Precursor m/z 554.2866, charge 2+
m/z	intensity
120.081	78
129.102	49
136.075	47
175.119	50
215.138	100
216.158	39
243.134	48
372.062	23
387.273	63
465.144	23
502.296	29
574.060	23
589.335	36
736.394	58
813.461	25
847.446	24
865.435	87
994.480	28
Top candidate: LEEFSDVLR
Match confidence: confident
Modifications: none
Molecular formula: C49H78N12O17
Mass error: -1.9 ppm
Matched intensity: 72%
Termini: one end was not made by the enzyme
Residues the ladder does not order: V7-L8
Annotated peaks: 215.138 a2, 865.435 y7, 120.081 F immonium, 387.273 y3, 736.394 y6, 175.119 y1, 243.134 b2, 589.335 y5, 502.296 y4, 994.480 y8, 847.446 y7-H2O

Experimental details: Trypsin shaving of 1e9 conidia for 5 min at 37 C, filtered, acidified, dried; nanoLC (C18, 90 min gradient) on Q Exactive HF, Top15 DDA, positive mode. Sample conditions: material: conidial surface peptides (trypsin shaving); medium: potato dextrose agar. Digest: trypsin. Instrument for these spectra: Q Exactive HF.